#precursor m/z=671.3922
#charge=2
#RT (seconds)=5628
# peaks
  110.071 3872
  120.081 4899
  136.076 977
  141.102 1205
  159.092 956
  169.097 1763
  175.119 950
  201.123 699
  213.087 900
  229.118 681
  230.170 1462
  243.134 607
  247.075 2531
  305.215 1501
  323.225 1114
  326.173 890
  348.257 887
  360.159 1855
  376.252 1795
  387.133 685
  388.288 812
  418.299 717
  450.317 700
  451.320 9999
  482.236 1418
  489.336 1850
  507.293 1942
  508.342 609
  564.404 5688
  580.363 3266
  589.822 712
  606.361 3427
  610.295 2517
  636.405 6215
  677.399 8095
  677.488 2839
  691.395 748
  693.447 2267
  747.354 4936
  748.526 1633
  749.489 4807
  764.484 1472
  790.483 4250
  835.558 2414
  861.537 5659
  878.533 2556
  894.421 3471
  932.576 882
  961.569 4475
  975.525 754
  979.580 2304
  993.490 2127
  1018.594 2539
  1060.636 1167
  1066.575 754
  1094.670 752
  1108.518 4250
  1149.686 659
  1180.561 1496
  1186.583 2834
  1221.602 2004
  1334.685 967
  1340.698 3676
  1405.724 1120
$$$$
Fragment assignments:
451.320 y1 +K[TMTpro]
564.404 y2 +I
677.488 y3 +L
748.526 y4 +A
835.558 y5 +S
247.075 b2 +MD
360.159 b3 +L
120.081 imm. F
305.215 whole tag
Putative peptide: MDLFSALIK[TMTpro]
Estimated probability: 0.99
Monoisotopic mass: 1340.7698 Da
Protein match: (E3-independent) E2 ubiquitin-conjugating enzyme (Ube2o, A0A8I6A0W6)
Protein positions: 982-990
Order not shown by the fragments: M1-D2

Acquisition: Sample: Rattus norvegicus. Recorded for this sample: material: hippocampus; time: young adult (8 weeks old at start); tmt mix: ethanol gavage and water gavage rats; fraction: 13. The proteins were cleaved with trypsin. The instrument was Q Exactive HF.